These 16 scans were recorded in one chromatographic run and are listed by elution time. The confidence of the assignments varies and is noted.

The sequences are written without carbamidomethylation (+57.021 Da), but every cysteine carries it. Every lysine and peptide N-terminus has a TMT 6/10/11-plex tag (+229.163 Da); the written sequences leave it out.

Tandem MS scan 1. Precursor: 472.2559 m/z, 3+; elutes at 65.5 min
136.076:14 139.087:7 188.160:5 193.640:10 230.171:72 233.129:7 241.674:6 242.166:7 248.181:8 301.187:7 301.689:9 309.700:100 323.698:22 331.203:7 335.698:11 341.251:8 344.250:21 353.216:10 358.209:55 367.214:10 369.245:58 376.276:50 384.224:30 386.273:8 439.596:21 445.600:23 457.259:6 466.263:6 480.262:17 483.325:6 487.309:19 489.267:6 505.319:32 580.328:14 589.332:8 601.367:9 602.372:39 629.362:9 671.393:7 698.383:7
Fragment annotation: y1 at 376.276, y2 at 505.319, y3 at 602.372, y3(2+) at 301.689, b1 at 386.273, b1(2+) at 193.640, b2 at 483.325, b2(2+) at 242.166, b3(2+) at 323.698, y2-18 at 487.309, y4-98 at 671.393, y6-98(2+) at 466.263, b3-17 at 629.362, b4-98(2+) at 358.209, prec-98(3+) at 439.596, imm Y at 136.076, whole tag at 230.171
Sequence: RPYS(+79.97)PEK [confident]
Calculated monoisotopic mass: 1413.7423 Da
Protein: Nuclear cap-binding protein subunit 3 (Ncbp3, Q8BZR9)
Protein's organism: Mus musculus

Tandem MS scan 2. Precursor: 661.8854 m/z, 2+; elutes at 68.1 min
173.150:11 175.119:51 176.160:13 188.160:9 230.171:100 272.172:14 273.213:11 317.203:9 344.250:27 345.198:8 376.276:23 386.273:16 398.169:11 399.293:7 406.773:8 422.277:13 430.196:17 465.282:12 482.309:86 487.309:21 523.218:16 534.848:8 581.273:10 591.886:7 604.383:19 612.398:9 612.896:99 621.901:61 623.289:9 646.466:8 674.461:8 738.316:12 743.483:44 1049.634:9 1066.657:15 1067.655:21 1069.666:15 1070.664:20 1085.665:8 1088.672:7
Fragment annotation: y1 at 175.119, y4 at 482.309, b1 at 317.203, b2 at 674.461, y4-17 at 465.282, b3-98 at 743.483, a2 at 646.466, prec-98(2+) at 612.896, whole tag at 230.171
Sequence: SKS(+79.97)PPLR [fairly confident]
Calculated monoisotopic mass: 1321.7525 Da

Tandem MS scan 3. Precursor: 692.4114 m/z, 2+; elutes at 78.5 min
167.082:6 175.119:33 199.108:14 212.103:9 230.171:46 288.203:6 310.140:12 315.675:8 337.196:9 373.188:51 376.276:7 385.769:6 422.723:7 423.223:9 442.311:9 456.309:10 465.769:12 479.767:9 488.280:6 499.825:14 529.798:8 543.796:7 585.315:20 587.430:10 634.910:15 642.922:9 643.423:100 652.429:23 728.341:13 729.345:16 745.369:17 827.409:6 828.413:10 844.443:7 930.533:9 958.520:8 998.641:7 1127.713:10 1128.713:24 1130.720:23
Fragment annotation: y1 at 175.119, y2 at 288.203, b1 at 587.430, b5-98(2+) at 456.309, b6-98 at 998.641, b6-98(2+) at 499.825, prec-98(2+) at 643.423, whole tag at 230.171
Sequence: KAS(+79.97)AISIR [tentative]; alternatively KASAIS(+79.97)IR [doubtful]; alternatively KAS(+79.97)TAVIR [doubtful]
Protein: PEST proteolytic signal-containing nuclear protein (Pcnp, Q6P8I4)
Protein's organism: Mus musculus

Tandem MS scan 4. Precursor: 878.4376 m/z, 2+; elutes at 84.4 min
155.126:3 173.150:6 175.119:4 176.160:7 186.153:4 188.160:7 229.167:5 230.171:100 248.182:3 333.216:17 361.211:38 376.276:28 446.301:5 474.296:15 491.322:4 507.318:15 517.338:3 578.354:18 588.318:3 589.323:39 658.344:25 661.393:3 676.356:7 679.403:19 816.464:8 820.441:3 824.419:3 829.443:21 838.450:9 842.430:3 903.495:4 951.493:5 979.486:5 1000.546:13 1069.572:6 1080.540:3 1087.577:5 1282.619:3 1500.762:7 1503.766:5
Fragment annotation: y1 at 376.276, y2 at 507.318, y3 at 578.354, y4 at 679.403, y5 at 816.464, y6 at 903.495, y7 at 1000.546, b1 at 361.211, b2 at 474.296, b3 at 589.323, y4-18 at 661.393, y8-98 at 1069.572, b4-98 at 658.344, b6-98 at 842.430, b7-98 at 979.486, b8-98 at 1080.540, b10-98 at 1282.619, a1 at 333.216, a2 at 446.301, prec-98(2+) at 829.443, whole tag at 230.171
Sequence: MLDS(+79.97)PSHTAMK [confident]
Calculated monoisotopic mass: 1754.8502 Da
Protein: HEAT repeat-containing protein 5B (Heatr5b, Q8C547)
Protein's organism: Mus musculus

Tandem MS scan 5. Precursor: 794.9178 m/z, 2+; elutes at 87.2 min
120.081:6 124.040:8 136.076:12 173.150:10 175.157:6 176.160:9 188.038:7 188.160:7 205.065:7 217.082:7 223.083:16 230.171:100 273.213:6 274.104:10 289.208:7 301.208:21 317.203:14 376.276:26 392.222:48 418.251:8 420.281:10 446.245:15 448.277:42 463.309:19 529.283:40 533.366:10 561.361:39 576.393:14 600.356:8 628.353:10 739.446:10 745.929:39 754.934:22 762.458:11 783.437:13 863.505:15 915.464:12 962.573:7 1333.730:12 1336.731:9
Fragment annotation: y1 at 376.276, y2 at 463.309, y3 at 576.393, y5 at 762.458, y6 at 863.505, y7 at 962.573, b1 at 317.203, b2 at 446.245, b3-98 at 529.283, b4-98 at 628.353, b7-98 at 915.464, a1 at 289.208, a2 at 418.251, prec-98(2+) at 745.929, whole tag at 230.171
Sequence: SET(+79.97)VTGELSK [confident]
Calculated monoisotopic mass: 1587.8163 Da
Protein: Ankyrin repeat and sterile alpha motif domain-containing protein 1B (Anks1b, Q8BIZ1)
Protein's organism: Mus musculus

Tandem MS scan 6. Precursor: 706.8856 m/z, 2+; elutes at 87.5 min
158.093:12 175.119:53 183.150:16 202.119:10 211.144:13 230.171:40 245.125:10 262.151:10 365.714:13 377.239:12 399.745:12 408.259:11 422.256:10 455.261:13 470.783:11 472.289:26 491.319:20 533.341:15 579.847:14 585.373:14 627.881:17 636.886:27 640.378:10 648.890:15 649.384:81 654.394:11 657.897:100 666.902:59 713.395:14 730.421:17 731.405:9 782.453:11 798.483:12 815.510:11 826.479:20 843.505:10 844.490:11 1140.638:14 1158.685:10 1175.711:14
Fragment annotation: y1 at 175.119, y2 at 262.151, y4 at 472.289, y5 at 585.373, b1 at 377.239, b2 at 533.341, y1-17 at 158.093, y2-17 at 245.125, y4-17 at 455.261, y6-98 at 654.394, y7-98 at 782.453, b4-98 at 730.421, b4-98(2+) at 365.714, b5-98 at 843.505, b5-98(2+) at 422.256, b6-98(2+) at 470.783, prec-98(2+) at 657.897, int. LP-28 at 183.150, int. LP at 211.144, whole tag at 230.171
Sequence: FRQS(+79.97)LPLSR [confident]
Calculated monoisotopic mass: 1411.7540 Da
Protein: SRC kinase signaling inhibitor 1 (Srcin1, Q9QWI6)
Protein's organism: Mus musculus

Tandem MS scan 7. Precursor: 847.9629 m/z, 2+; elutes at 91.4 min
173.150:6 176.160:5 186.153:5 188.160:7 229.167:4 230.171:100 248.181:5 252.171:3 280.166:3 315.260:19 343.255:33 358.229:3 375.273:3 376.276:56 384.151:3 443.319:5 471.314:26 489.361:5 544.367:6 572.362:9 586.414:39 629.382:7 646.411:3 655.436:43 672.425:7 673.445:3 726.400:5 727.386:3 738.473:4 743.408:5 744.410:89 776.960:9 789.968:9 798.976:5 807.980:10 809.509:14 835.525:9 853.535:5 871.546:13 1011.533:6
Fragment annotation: y1 at 376.276, y2 at 489.361, y3 at 586.414, b1 at 343.255, b2 at 471.314, b3 at 572.362, b4 at 629.382, b5 at 744.410, y4-98 at 655.436, y6-98 at 853.535, b5-18 at 726.400, b5-17 at 727.386, b8-98 at 1011.533, a1 at 315.260, a2 at 443.319, a3 at 544.367, prec-98(2+) at 798.976, whole tag at 230.171
Sequence: LQTGDPTS(+79.97)PIK [leaning]; alternatively LQTGDPT(+79.97)SPIK [doubtful]
The peaks do not settle the modification site.
Protein: Microtubule-associated tumor suppressor candidate 2 homolog (Mtus2, Q3UHD3)
Protein's organism: Mus musculus

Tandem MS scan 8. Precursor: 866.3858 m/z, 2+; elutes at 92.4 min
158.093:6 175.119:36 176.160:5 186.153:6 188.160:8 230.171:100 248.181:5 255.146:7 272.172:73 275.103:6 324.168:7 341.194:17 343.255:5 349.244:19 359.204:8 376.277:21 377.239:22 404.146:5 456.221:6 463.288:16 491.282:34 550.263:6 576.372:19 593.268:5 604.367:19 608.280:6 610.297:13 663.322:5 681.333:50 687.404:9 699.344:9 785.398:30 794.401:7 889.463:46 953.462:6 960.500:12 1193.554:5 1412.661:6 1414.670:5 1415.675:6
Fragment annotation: y1 at 175.119, y2 at 272.172, b1 at 377.239, b2 at 491.282, b3 at 604.367, b6 at 953.462, y1-17 at 158.093, y2-17 at 255.146, y3-98 at 341.194, y4-98 at 456.221, y6-98 at 610.297, y7-98 at 681.333, b4-64 at 687.404, b6-64 at 889.463, b7-64 at 960.500, a1 at 349.244, a2 at 463.288, a3 at 576.372, whole tag at 230.171
Sequence: FNLM(+15.99)SDAPGDS(+79.97)PR [confident]
Calculated monoisotopic mass: 1730.7538 Da
Protein: Protocadherin 1 (Pcdh1, F7BJK1)
Protein's organism: Mus musculus

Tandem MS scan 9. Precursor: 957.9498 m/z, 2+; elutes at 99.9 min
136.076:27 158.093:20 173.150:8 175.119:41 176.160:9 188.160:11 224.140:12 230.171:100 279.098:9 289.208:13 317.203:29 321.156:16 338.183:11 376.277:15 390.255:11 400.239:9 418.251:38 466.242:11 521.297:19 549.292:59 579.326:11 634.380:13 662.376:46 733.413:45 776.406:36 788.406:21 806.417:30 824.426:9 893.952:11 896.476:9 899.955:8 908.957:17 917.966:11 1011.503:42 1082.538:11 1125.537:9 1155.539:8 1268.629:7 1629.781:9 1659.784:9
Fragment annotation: y1 at 175.119, y2 at 338.183, y3 at 466.242, y4 at 579.326, b1 at 317.203, b2 at 418.251, b3 at 549.292, b4 at 662.376, b5 at 733.413, b6 at 896.476, b7 at 1011.503, b8 at 1082.538, y1-17 at 158.093, y2-17 at 321.156, y7-98 at 806.417, y10-98 at 1155.539, y11-98 at 1268.629, b2-18 at 400.239, a1 at 289.208, a2 at 390.255, a3 at 521.297, a4 at 634.380, prec-98(2+) at 908.957, int. YD at 279.098, imm Y at 136.076, whole tag at 230.171
Sequence: STMLAYDASS(+79.97)IQYR [tentative]; alternatively STMLAYDAS(+79.97)SIQYR [tentative]
The peaks do not settle the modification site.
Protein: Gamma-aminobutyric acid receptor subunit beta-2 (Gabrb2, P63137)
Protein's organism: Mus musculus

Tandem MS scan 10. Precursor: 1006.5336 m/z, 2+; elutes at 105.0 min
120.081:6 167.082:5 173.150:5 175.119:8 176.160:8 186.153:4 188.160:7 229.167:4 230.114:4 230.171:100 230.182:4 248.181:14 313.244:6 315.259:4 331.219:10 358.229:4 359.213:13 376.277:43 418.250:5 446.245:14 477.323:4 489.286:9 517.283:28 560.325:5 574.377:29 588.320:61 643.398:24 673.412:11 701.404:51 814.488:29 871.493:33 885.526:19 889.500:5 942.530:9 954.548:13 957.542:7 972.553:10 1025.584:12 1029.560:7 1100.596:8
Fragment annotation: y1 at 376.277, y2 at 477.323, y3 at 574.377, b1 at 359.213, b2 at 446.245, b3 at 517.283, b4 at 588.320, b5 at 701.404, b6 at 814.488, b7 at 885.526, b8 at 972.553, y4-98 at 643.398, y6-98 at 871.493, y7-98 at 942.530, y8-98 at 1029.560, y9-98 at 1100.596, b8-18 at 954.548, b9-18 at 1025.584, a1 at 331.219, a2 at 418.250, a3 at 489.286, a4 at 560.325, a5 at 673.412, prec-98(2+) at 957.542, int. SAA at 230.114, whole tag at 230.171
Sequence: ESAALLASAPMS(+79.97)PTK [confident]
Calculated monoisotopic mass: 2011.0467 Da
Protein: Sodium channel modifier 1 (Scnm1, Q8K136)
Protein's organism: Mus musculus

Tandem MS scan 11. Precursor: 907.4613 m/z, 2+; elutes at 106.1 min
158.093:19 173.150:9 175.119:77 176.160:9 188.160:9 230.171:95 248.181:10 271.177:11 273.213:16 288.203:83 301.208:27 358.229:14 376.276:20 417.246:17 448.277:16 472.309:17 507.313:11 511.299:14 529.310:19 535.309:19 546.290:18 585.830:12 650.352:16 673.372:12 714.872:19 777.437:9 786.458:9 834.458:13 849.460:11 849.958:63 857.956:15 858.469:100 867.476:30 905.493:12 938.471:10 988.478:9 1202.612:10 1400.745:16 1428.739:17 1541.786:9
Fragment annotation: y1 at 175.119, y2 at 288.203, y3 at 417.246, y4 at 546.290, b1 at 358.229, y1-17 at 158.093, y2-17 at 271.177, y8-98 at 988.478, y10-98 at 1202.612, b8-98(2+) at 585.830, b9-98(2+) at 650.352, b10-98 at 1428.739, b10-98(2+) at 714.872, prec-98(2+) at 858.469, whole tag at 230.171
Sequence: QRTLS(+79.97)MIEEEIR [fairly confident]; alternatively QRT(+79.97)LSMIEEEIR [doubtful]
The peaks do not settle the modification site.
Calculated monoisotopic mass: 1812.9008 Da
Protein: PALM2-AKAP2 fusion protein (Pakap, O54931)
Protein's organism: Mus musculus

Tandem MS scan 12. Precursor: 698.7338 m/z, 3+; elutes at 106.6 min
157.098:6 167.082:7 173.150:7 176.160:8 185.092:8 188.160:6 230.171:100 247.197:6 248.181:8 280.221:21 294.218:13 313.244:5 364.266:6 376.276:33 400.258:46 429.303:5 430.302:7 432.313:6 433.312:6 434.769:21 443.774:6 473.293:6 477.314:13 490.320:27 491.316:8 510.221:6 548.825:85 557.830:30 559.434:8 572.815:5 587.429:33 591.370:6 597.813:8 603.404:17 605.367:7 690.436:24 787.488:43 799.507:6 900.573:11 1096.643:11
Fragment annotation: y1 at 376.276, y2 at 490.320, y3 at 603.404, y4 at 690.436, y5 at 787.488, y6 at 900.573, b1 at 587.429, b1(2+) at 294.218, b3 at 799.507, b3(2+) at 400.258, b6(2+) at 597.813, y2-17 at 473.293, b4-98(2+) at 434.769, b5-98(2+) at 491.316, b6-98 at 1096.643, b6-98(2+) at 548.825, b7-98(2+) at 605.367, a1 at 559.434, int. PS-28 at 157.098, int. PS-18 at 167.082, int. PS at 185.092, whole tag at 230.171
Sequence: KPDS(+79.97)LDLPSLNK [confident]
Calculated monoisotopic mass: 2093.1742 Da
Protein: Leucine-rich repeat and calponin homology domain-containing protein 2 (Lrch2, Q3UMG5)
Protein's organism: Mus musculus

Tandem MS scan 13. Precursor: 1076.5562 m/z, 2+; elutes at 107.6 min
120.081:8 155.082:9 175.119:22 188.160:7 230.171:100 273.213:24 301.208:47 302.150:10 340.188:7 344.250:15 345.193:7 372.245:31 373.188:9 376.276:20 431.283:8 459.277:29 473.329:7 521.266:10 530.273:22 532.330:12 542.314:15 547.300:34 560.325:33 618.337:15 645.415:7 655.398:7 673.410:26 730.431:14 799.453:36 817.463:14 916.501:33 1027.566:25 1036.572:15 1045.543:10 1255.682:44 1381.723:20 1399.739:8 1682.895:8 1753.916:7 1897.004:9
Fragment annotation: y1 at 175.119, y5 at 547.300, y6 at 618.337, y9 at 916.501, y10 at 1045.543, y12 at 1255.682, b1 at 301.208, b2 at 372.245, b3 at 459.277, b4 at 560.325, b5 at 673.410, b6 at 730.431, y5-17 at 530.273, y14-98 at 1381.723, y17-98 at 1682.895, y18-98 at 1753.916, b4-18 at 542.314, b5-18 at 655.398, b7-98 at 799.453, a1 at 273.213, a2 at 344.250, a3 at 431.283, a4 at 532.330, a5 at 645.415, prec-98(2+) at 1027.566, int. PG at 155.082, int. PGF at 302.150, int. PLE at 340.188, int. APGF at 373.188, imm F at 120.081, whole tag at 230.171
Sequence: AASTLGS(+79.97)PLEAQVAPGFAR [confident]
Calculated monoisotopic mass: 2151.0928 Da
Protein: Brain-enriched guanylate kinase-associated protein (Begain, Q68EF6)
Protein's organism: Mus musculus

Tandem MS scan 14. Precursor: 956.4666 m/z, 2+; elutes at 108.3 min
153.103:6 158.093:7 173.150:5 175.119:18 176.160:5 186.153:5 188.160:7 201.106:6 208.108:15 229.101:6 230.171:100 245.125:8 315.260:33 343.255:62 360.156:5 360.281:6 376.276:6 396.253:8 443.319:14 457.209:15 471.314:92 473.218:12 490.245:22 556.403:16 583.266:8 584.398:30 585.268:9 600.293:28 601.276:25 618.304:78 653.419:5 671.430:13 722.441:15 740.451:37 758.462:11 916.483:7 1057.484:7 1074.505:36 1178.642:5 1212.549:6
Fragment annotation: y1 at 175.119, y4 at 490.245, y5 at 618.304, y9 at 1074.505, b1 at 343.255, b2 at 471.314, b3 at 584.398, b4 at 671.430, y1-17 at 158.093, y2-17 at 245.125, y4-17 at 473.218, y5-18 at 600.293, y5-17 at 601.276, y9-17 at 1057.484, b4-18 at 653.419, b5-98 at 740.451, a1 at 315.260, a2 at 443.319, a3 at 556.403, int. PM-28 at 201.106, int. PM at 229.101, int. PFD at 360.156, int. PPFD at 457.209, int. PPFDQ at 585.268, whole tag at 230.171
Sequence: LQISS(+79.97)PPFDQPMSR [confident]
Calculated monoisotopic mass: 1910.9164 Da
Protein: Cyclin-dependent kinase 17 (Cdk17, Q8K0D0)
Protein's organism: Mus musculus

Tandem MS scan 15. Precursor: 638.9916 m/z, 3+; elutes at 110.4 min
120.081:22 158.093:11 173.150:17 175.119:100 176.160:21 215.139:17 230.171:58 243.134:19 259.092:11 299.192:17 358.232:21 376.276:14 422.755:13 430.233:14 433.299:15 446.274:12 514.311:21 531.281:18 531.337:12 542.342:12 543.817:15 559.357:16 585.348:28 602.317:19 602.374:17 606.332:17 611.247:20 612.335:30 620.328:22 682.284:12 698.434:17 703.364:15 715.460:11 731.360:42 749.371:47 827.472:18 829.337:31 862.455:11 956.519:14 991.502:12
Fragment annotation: y1 at 175.119, y4 at 531.337, y5 at 602.374, y6 at 715.460, y6(2+) at 358.232, y7(2+) at 422.755, y9(2+) at 543.817, b5 at 829.337, y1-17 at 158.093, y4-17 at 514.311, y5-17 at 585.348, y6-17 at 698.434, y7-17 at 827.472, y8-17 at 956.519, b2-98 at 430.233, b3-98 at 531.281, b3-18 at 611.247, b4-98 at 602.317, b4-18 at 682.284, b5-98 at 731.360, prec-98(3+) at 606.332, int. EL-28 at 215.139, int. EL at 243.134, int. EE at 259.092, whole tag at 230.171
Sequence: S(+79.97)MTAELEELASIRR [confident]
Calculated monoisotopic mass: 1913.9485 Da
Protein: SH3 and multiple ankyrin repeat domains protein 3 (Shank3, Q4ACU6)
Protein's organism: Mus musculus

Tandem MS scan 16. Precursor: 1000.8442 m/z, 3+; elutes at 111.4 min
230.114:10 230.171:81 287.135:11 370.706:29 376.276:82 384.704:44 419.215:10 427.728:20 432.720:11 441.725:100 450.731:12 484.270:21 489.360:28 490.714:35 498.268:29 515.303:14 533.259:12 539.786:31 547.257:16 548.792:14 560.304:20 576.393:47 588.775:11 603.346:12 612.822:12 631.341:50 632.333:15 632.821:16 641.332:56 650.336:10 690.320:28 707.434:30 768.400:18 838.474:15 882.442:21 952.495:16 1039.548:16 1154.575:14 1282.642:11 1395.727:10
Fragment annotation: y1 at 376.276, y2 at 489.360, y3 at 576.393, y4 at 707.434, y5 at 838.474, y7 at 1039.548, y8 at 1154.575, y9 at 1282.642, y10 at 1395.727, b7(2+) at 490.714, b8(2+) at 547.257, b11(2+) at 690.320, y9-18(2+) at 632.821, b4-98 at 560.304, b5-98 at 631.341, b6-98 at 768.400, b6-98(2+) at 384.704, b7-98 at 882.442, b7-98(2+) at 441.725, b8-98(2+) at 498.268, b9-98(2+) at 548.792, b9-18(2+) at 588.775, b10-98(2+) at 612.822, b11-98(2+) at 641.332, int. TQ at 230.114, int. TQG at 287.135, whole tag at 230.171
Sequence: FGGS(+79.97)AHNITQGIILQDSNMMSLK [confident]
Calculated monoisotopic mass: 2999.5016 Da
Protein: Leucine zipper putative tumor suppressor 1 (Lzts1, P60853)
Protein's organism: Mus musculus

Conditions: Species: Mus musculus. Neurons lysed in SDS buffer with phosphatase inhibitors, lyophilized, trypsin digested, TMT10plex labelled, pooled, phosphopeptide enriched, fractionated by hydrophilic ion chromatography, analysed by nano LC-MS/MS on a Q Exactive. Experimental condition: material: cultured cortical neurons; time: 14-15 days in vitro; medium: Basal Medium Eagle with B-27, FBS, glucose, L-glutamine; extract: phosphopeptide enrichment; mixed conditions: control vector (channels 126-128C) and Slk knockdown shRNA (channels 129N-131). Protein digestion was performed with trypsin. Spectra were recorded on Q Exactive using HCD fragmentation.